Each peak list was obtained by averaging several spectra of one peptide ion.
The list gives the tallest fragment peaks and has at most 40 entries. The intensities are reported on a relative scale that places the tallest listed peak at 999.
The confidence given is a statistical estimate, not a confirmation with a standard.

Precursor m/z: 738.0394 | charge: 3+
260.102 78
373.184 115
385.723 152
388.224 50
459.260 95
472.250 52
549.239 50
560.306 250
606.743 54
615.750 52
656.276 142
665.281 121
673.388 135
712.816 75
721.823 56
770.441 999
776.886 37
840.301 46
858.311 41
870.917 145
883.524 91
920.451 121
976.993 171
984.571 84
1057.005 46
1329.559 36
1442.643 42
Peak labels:
  260.10 b2
  373.18 b3
  385.72 y8 2+
  388.22 y4
  459.26 y5
  472.25 b4
  549.24 b10 2+
  560.31 y6
  656.28 b12-H2O 2+
  665.28 b12 2+
  673.39 y7
  712.82 b13-H2O 2+
  721.82 b13 2+
  770.44 y8
  776.89 y15 2+
  870.92 y17 2+
  883.52 y9
  920.45 y18 2+
  976.99 y19 2+
  984.57 y10
  1057.01 y20 2+
  1329.56 b12
  1442.64 b13
Candidate: VC[+57.0215]LVGMGHNEMTLPLTAAAAR - 0.99
PTMs: carbamidomethylation on C2 | Chemical formula: C93H158N28O28S3

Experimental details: The sample is from Zea mays. Method used for fragmentation: CID.